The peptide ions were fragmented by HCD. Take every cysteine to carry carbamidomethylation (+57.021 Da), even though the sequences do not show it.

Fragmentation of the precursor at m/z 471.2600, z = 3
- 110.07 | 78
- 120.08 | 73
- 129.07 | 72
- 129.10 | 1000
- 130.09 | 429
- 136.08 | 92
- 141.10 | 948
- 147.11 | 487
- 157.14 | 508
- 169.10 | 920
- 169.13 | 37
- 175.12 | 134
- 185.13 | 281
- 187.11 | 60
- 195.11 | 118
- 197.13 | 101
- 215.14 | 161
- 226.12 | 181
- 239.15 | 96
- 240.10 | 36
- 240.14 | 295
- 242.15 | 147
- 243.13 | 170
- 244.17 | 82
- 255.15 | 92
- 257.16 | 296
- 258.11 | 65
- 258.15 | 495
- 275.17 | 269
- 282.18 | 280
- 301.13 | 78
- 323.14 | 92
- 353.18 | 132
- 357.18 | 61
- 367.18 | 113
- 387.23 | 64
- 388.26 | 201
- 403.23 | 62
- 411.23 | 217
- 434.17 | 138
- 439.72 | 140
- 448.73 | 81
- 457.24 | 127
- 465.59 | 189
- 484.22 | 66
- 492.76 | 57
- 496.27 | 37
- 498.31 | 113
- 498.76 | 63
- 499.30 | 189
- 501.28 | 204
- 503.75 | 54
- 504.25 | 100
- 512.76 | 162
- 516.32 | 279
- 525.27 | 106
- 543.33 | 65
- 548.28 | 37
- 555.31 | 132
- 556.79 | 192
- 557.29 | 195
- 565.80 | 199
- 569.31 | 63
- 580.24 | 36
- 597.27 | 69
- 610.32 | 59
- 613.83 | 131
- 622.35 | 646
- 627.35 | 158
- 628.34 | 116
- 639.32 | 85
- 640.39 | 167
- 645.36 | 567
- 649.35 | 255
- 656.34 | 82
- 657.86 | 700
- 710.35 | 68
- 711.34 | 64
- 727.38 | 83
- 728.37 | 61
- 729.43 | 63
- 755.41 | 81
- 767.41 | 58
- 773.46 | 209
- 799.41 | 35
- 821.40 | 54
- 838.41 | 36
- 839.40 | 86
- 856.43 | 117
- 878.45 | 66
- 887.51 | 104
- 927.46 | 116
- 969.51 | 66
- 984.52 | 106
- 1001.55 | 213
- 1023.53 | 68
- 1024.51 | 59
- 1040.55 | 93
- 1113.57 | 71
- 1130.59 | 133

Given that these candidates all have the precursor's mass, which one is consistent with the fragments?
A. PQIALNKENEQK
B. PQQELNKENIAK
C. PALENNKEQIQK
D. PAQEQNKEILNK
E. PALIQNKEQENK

C, sequence PALENNKEQIQK.

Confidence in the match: confident, 99%
Annotated peaks:
ion	m/z
y1-H2O	129.10
y1-NH3	130.09
a2	141.10
y1	147.11
internal-AL-CO	157.14
b2	169.10
internal-AL	185.13
internal-LE-CO	215.14
internal-EQ-H2O	240.10
internal-QI	242.15
internal-LE	243.13
y2-H2O	257.16
internal-EQ	258.11
y2-NH3	258.15
y2	275.17
b3	282.18
internal-LEN	357.18
y6++	387.23
y3	388.26
b4	411.23
b8-H2O++	439.72
b8++	448.73
prec-NH3+++	465.59
y8-NH3++	492.76
y4-H2O	498.31
y4-NH3	499.30
y8++	501.28
b9-H2O++	503.75
b9-NH3++	504.25
b9++	512.76
y4	516.32
b5	525.27
y9-H2O++	556.79
y9-H2O++ isotope	557.29
y9++	565.80
b10++	569.31
y10-NH3++	613.83
y10++	622.35
y5-H2O	627.35
y5-NH3	628.34
b6	639.32
y5	645.36
y11-NH3++	649.35
y11++	657.86
b7	767.41
y6	773.46
b8-H2O	878.45
y7	887.51
y8-NH3	984.52
y8	1001.55
b9	1024.51
y9-NH3	1113.57
y9	1130.59